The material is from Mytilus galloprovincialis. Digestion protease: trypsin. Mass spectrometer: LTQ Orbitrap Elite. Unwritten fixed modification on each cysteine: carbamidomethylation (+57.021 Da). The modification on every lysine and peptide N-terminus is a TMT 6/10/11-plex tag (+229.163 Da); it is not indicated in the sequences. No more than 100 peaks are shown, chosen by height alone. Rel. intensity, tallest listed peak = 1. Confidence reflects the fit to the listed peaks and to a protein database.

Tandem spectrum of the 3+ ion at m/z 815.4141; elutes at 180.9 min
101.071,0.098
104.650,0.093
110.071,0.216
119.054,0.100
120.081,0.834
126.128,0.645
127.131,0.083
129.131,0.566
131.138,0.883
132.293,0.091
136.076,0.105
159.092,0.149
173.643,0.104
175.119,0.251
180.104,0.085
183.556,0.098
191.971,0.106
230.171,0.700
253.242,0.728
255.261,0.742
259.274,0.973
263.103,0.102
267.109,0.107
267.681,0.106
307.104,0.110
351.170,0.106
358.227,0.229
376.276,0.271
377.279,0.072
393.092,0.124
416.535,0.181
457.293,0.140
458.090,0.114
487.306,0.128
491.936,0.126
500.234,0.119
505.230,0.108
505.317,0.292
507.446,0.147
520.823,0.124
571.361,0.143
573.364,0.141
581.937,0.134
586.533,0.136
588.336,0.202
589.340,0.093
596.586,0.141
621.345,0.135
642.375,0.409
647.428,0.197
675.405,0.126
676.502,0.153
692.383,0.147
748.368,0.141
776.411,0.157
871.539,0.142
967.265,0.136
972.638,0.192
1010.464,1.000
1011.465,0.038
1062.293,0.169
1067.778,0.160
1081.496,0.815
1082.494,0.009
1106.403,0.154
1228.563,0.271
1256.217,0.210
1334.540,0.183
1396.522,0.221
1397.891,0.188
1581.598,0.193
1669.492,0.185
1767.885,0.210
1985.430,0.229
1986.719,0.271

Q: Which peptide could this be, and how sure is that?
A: QVMCFDAFFQEAVHEK
Probability: 90%

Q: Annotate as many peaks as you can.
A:
101.07 Imm-Q
110.07 Imm-H
120.08 Imm-F
126.13 tag reporter
127.13 tag reporter
129.13 tag reporter
131.14 tag reporter
230.17 intact tag
358.23 b(1)
376.28 y(1)
377.28 y(1) 13C
457.29 b(2)
487.31 y(2)-H2O
505.32 y(2)
588.34 b(3)
589.34 b(3) 13C
642.38 y(3)
748.37 b(4)
1010.46 b(6)
1011.47 b(6) 13C
1081.50 b(7)
1082.49 b(7) 13C
1228.56 b(8)

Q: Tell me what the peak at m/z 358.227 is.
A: m/z 358.227 is identified as b(1), representing the first residue (Q), charge 1+.

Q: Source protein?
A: EF-hand domain-containing family member C2 (MGAL_10B086786, A0A8B6FB46), residues 89 to 104.